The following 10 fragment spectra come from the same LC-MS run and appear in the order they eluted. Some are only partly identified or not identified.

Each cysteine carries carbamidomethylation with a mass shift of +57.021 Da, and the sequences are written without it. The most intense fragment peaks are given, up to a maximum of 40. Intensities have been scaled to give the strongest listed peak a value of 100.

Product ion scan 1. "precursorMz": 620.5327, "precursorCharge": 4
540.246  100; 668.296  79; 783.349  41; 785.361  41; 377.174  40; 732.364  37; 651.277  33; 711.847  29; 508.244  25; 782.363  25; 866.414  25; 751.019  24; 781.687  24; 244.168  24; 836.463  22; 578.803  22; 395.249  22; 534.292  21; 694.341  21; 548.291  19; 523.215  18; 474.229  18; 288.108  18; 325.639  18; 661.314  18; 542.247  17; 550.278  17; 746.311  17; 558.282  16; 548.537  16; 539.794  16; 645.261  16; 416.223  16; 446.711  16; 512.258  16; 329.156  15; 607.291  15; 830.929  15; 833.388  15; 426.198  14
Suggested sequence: M[Oxidation]SLRPPESNVHGTM[Oxidation]QNQYSDR [90%]
Calculated mass: 2478.1016 Da
Mass error: +0.0 ppm
Share of listed intensity explained: 40%
Cleavages seen: 7 of 20
Precursor neutral mass: 2478.102 Da
Matched peaks:
- y3, 377.174
- y4-NH3, 523.215
- y4, 540.246
- y5-NH3, 651.277
- b12++, 661.314
- y5, 668.296
- b13++, 711.847
- y13++, 783.349
- b14++, 785.361

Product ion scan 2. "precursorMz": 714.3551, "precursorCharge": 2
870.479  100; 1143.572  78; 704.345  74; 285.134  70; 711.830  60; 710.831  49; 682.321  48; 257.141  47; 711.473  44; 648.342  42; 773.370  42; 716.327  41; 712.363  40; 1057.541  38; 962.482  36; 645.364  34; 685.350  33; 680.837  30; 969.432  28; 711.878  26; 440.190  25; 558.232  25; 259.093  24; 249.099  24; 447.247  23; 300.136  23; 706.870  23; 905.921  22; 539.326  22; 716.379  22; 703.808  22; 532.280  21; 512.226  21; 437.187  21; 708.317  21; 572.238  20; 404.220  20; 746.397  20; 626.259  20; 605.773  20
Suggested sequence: HFSGEPQQLQTR [90%]
Calculated mass: 1426.6953 Da
Mass error: +0.2 ppm
Share of listed intensity explained: 27%
Cleavages seen: 4 of 11
Precursor neutral mass: 1426.696 Da
Matched peaks:
- a2, 257.141
- b2, 285.134
- y3, 404.220
- b5, 558.232
- y5, 645.364
- y7, 870.479
- y10, 1143.572

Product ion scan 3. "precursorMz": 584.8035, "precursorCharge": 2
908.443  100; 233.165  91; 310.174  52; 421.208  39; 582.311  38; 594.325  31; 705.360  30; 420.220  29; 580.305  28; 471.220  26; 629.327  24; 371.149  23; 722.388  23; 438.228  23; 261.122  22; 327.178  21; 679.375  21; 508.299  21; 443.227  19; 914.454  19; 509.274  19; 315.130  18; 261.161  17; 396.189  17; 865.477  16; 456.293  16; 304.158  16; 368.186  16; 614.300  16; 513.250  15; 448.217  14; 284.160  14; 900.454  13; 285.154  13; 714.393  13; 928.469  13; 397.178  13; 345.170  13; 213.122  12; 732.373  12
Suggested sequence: FLGEQGVQYK [99%]
Calculated mass: 1167.5924 Da
Mass error: +0.0 ppm
Share of listed intensity explained: 51%
Cleavages seen: 5 of 9
Precursor neutral mass: 1167.592 Da
Matched peaks:
- a2, 233.165
- b2, 261.161
- int(QGV), 285.154
- y2, 310.174
- int(GEQ), 315.130
- y3-H2O, 420.220
- y3-NH3, 421.208
- y3, 438.228
- int(GVQY), 448.217
- y5, 594.325
- b6-H2O, 614.300
- y6-NH3, 705.360
- y6, 722.388
- y8, 908.443

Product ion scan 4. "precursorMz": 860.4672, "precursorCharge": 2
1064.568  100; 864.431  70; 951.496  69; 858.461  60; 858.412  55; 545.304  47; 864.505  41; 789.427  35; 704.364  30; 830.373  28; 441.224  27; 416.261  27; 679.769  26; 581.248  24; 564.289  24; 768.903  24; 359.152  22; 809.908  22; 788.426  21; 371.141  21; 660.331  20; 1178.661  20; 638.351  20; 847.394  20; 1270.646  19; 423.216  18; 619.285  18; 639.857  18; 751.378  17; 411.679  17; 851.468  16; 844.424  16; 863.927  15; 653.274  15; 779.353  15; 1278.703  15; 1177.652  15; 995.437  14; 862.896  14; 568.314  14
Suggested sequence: IAQETILYKDEQLR [99%]
Calculated mass: 1718.9203 Da
Mass error: -0.3 ppm
Share of listed intensity explained: 35%
Cleavages seen: 8 of 13
Precursor neutral mass: 1718.920 Da
Matched peaks:
- y3, 416.261
- y4, 545.304
- b6-H2O, 638.351
- y10++, 639.857
- y5, 660.331
- y6, 788.426
- prec-H2O++, 851.468
- y7, 951.496
- y8, 1064.568
- y9, 1177.652
- y9 isotope, 1178.661
- y10, 1278.703

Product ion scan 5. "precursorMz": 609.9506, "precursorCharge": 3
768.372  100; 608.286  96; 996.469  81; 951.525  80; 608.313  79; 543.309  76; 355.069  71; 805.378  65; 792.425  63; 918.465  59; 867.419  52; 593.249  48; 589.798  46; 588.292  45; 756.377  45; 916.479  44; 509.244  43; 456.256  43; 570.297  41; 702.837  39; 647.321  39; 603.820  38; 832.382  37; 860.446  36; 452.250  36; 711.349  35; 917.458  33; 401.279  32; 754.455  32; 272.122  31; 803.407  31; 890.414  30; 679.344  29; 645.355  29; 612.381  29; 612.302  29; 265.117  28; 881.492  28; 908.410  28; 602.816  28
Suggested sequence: YENQDEEKFEDIIR [90%]
Calculated mass: 1826.8323 Da
Mass error: -1.3 ppm
Share of listed intensity explained: 22%
Cleavages seen: 6 of 13
Precursor neutral mass: 1826.830 Da
Matched peaks:
- a2, 265.117
- y7-NH3++, 452.250
- y9++, 589.798
- y5, 645.355
- y10++, 647.321
- y11-NH3++, 702.837
- y11++, 711.349
- y12++, 768.372
- y6, 792.425

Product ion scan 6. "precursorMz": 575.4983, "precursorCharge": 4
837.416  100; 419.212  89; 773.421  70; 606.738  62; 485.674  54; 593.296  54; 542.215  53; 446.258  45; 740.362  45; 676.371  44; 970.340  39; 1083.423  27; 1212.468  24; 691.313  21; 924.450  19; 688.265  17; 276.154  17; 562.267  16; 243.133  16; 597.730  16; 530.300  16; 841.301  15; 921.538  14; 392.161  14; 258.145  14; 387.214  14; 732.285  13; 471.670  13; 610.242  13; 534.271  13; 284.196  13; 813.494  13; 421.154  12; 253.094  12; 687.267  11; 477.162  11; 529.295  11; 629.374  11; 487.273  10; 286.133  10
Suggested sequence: KDDDHDDELEYSPFM[Oxidation]GIEK [99%]
Calculated mass: 2297.9634 Da
Mass error: +0.3 ppm
Share of listed intensity explained: 86%
Cleavages seen: 10 of 18
Precursor neutral mass: 2297.964 Da
Matched peaks:
- int(EL), 243.133
- int(DH), 253.094
- y2-H2O, 258.145
- y2, 276.154
- y7-CH4SO++, 387.214
- int(PFM[Oxidation]), 392.161
- y7++, 419.212
- b7++, 421.154
- y4, 446.258
- b8-NH3++, 477.162
- b8++, 485.674
- y5-CH4SO, 529.295
- b9++, 542.215
- int(PFM[Oxidation]GI), 562.267
- y5, 593.296
- b10-H2O++, 597.730
- b10++, 606.738
- y6-CH4SO, 676.371
- b11++, 688.265
- int(PFM[Oxidation]GIE), 691.313
- y6, 740.362
- y7-CH4SO, 773.421
- y7, 837.416
- b7, 841.301
- y8, 924.450
- b8, 970.340
- b9, 1083.423
- b10, 1212.468

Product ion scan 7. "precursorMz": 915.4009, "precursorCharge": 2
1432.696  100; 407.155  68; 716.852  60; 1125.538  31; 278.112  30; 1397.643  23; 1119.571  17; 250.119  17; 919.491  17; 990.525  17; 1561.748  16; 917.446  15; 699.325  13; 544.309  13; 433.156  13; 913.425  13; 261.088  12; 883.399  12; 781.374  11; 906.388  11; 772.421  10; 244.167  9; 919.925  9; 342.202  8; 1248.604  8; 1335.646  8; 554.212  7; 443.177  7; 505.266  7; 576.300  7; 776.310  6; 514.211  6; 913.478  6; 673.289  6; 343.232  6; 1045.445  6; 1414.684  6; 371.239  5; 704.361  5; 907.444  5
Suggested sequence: MPGM[Oxidation]PGVDNDNWEVPR [35%] / M[Oxidation]PGMPGVDNDNWEVPR [25%]
Too few site-determining ions to place the modification firmly.
Precursor neutral mass: 1828.787 Da
Matched peaks, assuming the first:
- y3, 371.239
- b4, 433.156
- y12++, 699.325
- prec-CH4SO++, 883.399
- prec-H2O++, 906.388
- y12, 1397.643
Looks chimeric with: DLLYAQPADSSTAYVSK [z=2] - b3 342.202, b4 505.266, b5 576.300, b6 704.361, y11 1125.538

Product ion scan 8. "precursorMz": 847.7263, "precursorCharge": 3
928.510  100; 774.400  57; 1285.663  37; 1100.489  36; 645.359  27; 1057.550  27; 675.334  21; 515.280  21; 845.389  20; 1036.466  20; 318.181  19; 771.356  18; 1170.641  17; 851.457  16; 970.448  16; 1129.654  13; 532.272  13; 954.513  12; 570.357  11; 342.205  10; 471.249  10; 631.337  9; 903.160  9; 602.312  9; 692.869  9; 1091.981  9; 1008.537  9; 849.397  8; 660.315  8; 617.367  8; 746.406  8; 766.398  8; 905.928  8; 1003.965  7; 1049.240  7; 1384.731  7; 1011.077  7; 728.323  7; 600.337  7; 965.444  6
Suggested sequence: DLIEMEM[Oxidation]DYINTSHPNFIGGTK [60%]
Precursor neutral mass: 2540.157 Da
Matched peaks:
- b3, 342.205
- b4, 471.249
- y16++, 905.928
- y17++, 970.448
- y10, 1057.550
- y19-NH3++, 1091.981
- y19++, 1100.489

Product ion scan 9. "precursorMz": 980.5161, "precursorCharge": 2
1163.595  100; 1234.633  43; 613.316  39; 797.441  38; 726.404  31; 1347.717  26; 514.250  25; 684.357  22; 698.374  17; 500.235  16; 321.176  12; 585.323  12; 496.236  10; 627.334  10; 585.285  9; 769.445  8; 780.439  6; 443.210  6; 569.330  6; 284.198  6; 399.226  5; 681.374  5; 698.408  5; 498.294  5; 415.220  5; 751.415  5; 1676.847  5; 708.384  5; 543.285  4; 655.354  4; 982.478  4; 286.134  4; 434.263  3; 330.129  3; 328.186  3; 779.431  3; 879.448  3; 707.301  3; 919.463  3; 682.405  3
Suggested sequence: AVIDDVLAPFNLEEISSK [99%]
Calculated mass: 1959.0201 Da
Mass error: -1.2 ppm
Share of listed intensity explained: 74%
Cleavages seen: 9 of 17
Precursor neutral mass: 1959.018 Da
Matched peaks:
- b3, 284.198
- y3, 321.176
- int(VID), 328.186
- int(DDV), 330.129
- b4, 399.226
- y4, 434.263
- b5-H2O, 496.236
- b5, 514.250
- a6, 585.323
- b6, 613.316
- a7, 698.408
- b7-H2O, 708.384
- b7, 726.404
- a8, 769.445
- b8-H2O, 779.431
- b8, 797.441
- y8, 919.463
- y10, 1163.595
- y11, 1234.633
- y12, 1347.717
- y15, 1676.847

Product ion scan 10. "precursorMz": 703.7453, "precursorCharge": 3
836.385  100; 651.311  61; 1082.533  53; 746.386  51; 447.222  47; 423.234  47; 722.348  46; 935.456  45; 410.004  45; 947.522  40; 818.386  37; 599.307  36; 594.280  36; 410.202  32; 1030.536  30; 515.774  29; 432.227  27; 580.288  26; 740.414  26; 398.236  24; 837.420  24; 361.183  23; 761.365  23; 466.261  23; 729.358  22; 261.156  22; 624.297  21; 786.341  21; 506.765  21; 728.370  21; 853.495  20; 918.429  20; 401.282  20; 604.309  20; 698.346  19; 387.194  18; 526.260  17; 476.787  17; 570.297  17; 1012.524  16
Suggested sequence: ILVIEEGVVPIPIIGADAYK [60%]
Precursor neutral mass: 2108.214 Da
Matched peaks:
- y6, 624.297
- b8, 853.495
- y9, 947.522
Looks chimeric with: QNLAATFVNAFVNAGFGQDK [z=3] - y4 447.222, y6 651.311, y7 722.348, b7 746.386, y8 836.385, y9 935.456, b10 1030.536, y10 1082.533

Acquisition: Derived from Arabidopsis thaliana. Recorded for this sample: extract: IgG bead affinity purification, in-gel tryptic digest. Digestion was done with trypsin. MS instrument: maXis.